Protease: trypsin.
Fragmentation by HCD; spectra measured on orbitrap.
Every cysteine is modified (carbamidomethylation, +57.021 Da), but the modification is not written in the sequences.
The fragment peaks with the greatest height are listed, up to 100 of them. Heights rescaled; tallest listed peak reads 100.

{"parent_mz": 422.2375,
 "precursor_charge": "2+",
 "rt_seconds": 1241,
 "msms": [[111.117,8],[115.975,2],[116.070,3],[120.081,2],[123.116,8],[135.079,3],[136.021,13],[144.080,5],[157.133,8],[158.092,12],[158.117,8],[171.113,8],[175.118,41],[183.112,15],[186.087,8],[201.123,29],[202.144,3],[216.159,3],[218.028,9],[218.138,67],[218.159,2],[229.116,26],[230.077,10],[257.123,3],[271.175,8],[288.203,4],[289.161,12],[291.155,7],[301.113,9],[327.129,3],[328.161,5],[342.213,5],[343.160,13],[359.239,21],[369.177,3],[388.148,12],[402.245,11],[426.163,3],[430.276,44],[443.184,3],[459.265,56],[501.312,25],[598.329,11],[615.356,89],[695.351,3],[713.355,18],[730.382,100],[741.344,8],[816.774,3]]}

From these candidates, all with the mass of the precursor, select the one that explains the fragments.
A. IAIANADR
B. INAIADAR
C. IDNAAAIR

Pick C, IDNAAAIR. A count of matched b and y ions gives 2 for A, 3 for B and 9 for C.

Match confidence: 99%
Peak annotations:
175.118	y1+
288.203	y2+
359.239	y3+
430.276	y4+
501.312	y5+
615.356	y6+
730.382	y7+
229.116	b2+
343.160	b3+
158.092	y1-NH3+
271.175	y2-NH3+
342.213	y3-NH3+
598.329	y6-NH3+
713.355	y7-NH3+
201.123	a2+
186.087	int(NA)
230.077	int(DN)
257.123	int(NAA)
301.113	int(DNA)
328.161	int(NAAA)